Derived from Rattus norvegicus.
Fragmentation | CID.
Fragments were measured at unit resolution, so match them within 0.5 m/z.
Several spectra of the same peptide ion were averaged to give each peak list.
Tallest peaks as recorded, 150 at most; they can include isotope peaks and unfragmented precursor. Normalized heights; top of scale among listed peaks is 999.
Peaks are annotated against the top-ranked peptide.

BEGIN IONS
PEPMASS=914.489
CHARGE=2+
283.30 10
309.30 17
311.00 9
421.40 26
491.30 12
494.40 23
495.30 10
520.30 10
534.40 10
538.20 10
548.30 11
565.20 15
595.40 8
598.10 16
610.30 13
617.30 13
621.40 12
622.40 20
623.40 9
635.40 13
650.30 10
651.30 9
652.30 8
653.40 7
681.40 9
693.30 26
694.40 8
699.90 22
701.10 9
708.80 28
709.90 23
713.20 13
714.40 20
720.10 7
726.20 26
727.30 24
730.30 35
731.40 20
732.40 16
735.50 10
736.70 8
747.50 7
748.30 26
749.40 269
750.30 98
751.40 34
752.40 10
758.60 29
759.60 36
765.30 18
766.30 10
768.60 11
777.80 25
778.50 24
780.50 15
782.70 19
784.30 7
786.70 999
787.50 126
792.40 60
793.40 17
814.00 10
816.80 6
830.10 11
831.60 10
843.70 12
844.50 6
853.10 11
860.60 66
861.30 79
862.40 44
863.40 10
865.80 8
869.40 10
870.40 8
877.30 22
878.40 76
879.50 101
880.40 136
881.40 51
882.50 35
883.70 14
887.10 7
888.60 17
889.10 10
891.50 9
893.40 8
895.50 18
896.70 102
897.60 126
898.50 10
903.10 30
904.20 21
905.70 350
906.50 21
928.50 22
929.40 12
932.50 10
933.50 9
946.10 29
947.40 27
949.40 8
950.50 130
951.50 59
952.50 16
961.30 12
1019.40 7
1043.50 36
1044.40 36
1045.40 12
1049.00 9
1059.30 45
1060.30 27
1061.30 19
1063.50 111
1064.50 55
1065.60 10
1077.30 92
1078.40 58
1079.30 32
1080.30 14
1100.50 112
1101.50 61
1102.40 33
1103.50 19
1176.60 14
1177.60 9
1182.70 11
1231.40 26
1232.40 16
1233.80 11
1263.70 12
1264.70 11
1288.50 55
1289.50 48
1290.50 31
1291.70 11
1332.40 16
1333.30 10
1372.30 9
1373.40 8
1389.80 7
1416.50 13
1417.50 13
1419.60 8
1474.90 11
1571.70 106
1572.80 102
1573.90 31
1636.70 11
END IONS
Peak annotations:
792.40,y7
879.50,y8 +S
950.50,y9 +A
1063.50,y10 +I
1571.70,y15
786.70,y15^2
878.40,b8
748.30,b7-17
905.70,parent-18^2
793.40,y7 isotope
951.50,y9 isotope
1064.50,y10 isotope
1572.80,y15 isotope
Call: QQPPNSIIASGNSLFVR
Confidence: firm
PTMs: none
Calculated mass: 1826.9639 Da
Share of listed intensity explained: 39%
Residues whose order the peaks leave open: P3-I7, G11-R17